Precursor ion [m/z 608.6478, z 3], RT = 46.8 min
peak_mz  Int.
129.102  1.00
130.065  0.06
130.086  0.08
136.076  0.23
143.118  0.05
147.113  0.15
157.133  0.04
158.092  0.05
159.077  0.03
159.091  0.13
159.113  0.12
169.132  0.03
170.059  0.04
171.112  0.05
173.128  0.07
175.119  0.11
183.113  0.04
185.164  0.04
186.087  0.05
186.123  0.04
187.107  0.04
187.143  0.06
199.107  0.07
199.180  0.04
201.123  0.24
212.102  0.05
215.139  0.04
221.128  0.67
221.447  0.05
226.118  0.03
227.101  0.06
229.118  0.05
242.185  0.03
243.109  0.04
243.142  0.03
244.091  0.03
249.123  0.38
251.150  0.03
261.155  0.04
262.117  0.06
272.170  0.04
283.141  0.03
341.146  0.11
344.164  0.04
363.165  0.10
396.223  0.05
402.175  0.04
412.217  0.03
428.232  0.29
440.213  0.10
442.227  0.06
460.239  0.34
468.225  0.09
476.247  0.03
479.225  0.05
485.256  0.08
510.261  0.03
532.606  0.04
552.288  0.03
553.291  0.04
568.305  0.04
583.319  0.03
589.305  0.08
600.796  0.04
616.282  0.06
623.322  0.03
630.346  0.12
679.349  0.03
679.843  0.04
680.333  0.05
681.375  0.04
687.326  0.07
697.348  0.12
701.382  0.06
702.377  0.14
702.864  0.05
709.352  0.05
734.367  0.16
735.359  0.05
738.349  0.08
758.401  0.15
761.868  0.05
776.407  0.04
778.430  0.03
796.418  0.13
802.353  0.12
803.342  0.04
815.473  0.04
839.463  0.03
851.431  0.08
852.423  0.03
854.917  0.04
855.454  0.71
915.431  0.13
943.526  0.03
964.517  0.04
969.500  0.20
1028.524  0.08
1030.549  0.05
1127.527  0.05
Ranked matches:
* DLKPENVLLDAHM(+15.99)NAK (99%)
Bond coverage: 11 of 15
Measured neutral mass: 1822.922 Da
Stretches of unproven order: D1-L2, P4-E5, M13-A15
Ion assignments:
129.10: y1-H2O
130.09: y1-NH3
147.11: y1
201.12: a2
229.12: b2
344.16: y6++
479.23: y4
552.29: y5-CH4SO
583.32: b5
616.28: y5
623.32: y6-CH4SO
679.35: b6-H2O
680.33: b6-NH3
687.33: y6
697.35: b6
734.37: y13++
738.35: b13-NH3++
796.42: b7
802.35: y7
851.43: y8-CH4SO
915.43: y8
964.52: y9-CH4SO
1028.52: y9

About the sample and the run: The sample was obtained from Homo sapiens. Sample details: strain: HEK293; material: cell lysate; extract: GFP-Trap affinity pull-down. Proteins were cut into peptides with trypsin. Measured on Q Exactive HF-X (HCD).